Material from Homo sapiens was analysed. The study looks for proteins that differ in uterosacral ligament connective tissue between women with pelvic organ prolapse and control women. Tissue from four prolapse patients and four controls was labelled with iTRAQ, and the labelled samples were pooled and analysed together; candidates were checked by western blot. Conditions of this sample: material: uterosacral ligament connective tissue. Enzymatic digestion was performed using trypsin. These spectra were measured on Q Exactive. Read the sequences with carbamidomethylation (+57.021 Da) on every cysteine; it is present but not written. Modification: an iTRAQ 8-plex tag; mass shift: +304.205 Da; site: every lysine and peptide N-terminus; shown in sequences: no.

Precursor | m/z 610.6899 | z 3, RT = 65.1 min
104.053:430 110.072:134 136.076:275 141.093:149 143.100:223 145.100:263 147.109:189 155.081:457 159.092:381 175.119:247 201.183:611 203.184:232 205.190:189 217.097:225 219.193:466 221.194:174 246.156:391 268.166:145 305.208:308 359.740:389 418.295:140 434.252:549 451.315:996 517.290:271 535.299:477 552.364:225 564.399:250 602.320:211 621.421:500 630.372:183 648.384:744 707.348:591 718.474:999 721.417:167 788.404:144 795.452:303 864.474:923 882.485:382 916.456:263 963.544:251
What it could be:
* ETLFSVMPGLK	99%
Elemental formula: C70[13C]14H140N18[15N]2O22S
Monoisotopic mass: 1829.0582 Da
Error: -5.6 ppm
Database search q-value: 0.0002
Species: Homo sapiens
Assignments:
104.053 430 Imm-M
110.072 134 n/a
136.076 275 n/a
141.093 149 n/a
143.100 223 n/a
145.100 263 n/a
147.109 189 n/a
155.081 457 int PG
159.092 381 n/a
175.119 247 n/a
201.183 611 n/a
203.184 232 n/a
205.190 189 n/a
217.097 225 n/a
219.193 466 n/a
221.194 174 n/a
246.156 391 n/a
268.166 145 int PGL
305.208 308 cleaved tag
359.740 389 y4²⁺
418.295 140 n/a
434.252 549 b1
451.315 996 y1
517.290 271 b2-H2O
535.299 477 b2
552.364 225 n/a
564.399 250 y2
602.320 211 n/a
621.421 500 y3
630.372 183 b3-H2O
648.384 744 b3
707.348 591 n/a
718.474 999 y4
721.417 167 n/a
788.404 144 n/a
795.452 303 b4
864.474 923 b5-H2O
882.485 382 b5
916.456 263 n/a
963.544 251 b6-H2O